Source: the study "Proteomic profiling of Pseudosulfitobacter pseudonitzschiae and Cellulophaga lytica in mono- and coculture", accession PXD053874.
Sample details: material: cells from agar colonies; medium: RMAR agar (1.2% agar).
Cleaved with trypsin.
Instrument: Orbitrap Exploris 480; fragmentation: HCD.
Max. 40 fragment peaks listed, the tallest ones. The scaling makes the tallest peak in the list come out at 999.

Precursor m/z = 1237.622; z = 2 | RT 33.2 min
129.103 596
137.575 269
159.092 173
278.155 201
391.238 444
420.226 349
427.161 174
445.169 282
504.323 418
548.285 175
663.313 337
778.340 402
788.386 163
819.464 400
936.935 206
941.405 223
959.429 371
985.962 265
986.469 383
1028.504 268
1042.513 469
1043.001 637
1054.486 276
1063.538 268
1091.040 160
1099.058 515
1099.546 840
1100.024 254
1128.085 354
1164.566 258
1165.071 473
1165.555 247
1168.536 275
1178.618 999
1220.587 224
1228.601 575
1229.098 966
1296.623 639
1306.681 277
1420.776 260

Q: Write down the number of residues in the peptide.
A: The peptide has 22 residues.

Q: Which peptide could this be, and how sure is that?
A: GYKAGADDYLNKPFDSEVLLMK
ID confidence: confident
Alternative assignments: none close

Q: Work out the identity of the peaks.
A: 1178.618 -> y(10) | 1229.098 -> precursor-NH3^2+ | 1296.623 -> b(12) | 129.103 -> y(1)-H2O | 1228.601 -> precursor-H2O^2+ | 1099.058 -> b(20)^2+ | 1165.071 -> b(21)^2+ iso1 | 1042.513 -> b(19)^2+ | 391.238 -> y(3) | 504.323 -> y(4) | 778.340 -> b(8) | 819.464 -> y(7) | 986.469 -> b(18)^2+ iso1 | 420.226 -> b(4) | 663.313 -> b(7) | 1054.486 -> b(10) | 1168.536 -> b(11) | 1063.538 -> y(19)^2+ | 985.962 -> b(18)^2+ | 1420.776 -> y(12) | 1164.566 -> b(21)^2+ | 941.405 -> b(9) | 278.155 -> y(2) | 548.285 -> b(6)

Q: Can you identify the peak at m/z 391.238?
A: The identity of the m/z 391.238 peak is y(3): the last 3 residues (LMK), charge 1+.

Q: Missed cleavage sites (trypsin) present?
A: 1 altogether: after K3.